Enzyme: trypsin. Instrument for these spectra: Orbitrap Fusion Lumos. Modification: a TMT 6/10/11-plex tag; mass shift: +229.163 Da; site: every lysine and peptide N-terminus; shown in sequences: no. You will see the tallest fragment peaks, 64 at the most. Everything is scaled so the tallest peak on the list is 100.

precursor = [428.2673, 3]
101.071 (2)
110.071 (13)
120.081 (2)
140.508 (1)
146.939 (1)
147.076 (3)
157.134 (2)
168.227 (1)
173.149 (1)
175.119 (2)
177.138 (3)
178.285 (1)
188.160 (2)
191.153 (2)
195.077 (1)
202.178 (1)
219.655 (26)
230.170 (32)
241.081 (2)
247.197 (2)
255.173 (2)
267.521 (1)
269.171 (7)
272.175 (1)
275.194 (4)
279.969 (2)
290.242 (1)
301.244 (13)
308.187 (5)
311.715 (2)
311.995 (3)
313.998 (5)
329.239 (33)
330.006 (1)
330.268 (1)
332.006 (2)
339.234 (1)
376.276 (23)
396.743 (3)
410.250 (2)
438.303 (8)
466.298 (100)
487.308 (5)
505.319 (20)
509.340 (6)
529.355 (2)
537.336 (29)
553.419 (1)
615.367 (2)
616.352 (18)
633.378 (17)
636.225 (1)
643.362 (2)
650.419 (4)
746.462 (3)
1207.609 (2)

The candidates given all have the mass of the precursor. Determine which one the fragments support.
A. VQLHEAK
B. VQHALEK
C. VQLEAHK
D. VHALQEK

D

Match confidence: 99%
Identified fragments: 101.071 is imm(Q) | 110.071 is imm(H) | 230.170 is whole tag | 269.171 is b_3++ | 301.244 is a_1 | 308.187 is y_3-H2O++ | 329.239 is b_1 | 376.276 is y_1 | 438.303 is a_2 | 466.298 is b_2 | 487.308 is y_2-H2O | 505.319 is y_2 | 509.340 is a_3 | 537.336 is b_3 | 615.367 is y_3-H2O | 616.352 is y_3-NH3 | 633.378 is y_3 | 650.419 is b_4 | 746.462 is y_4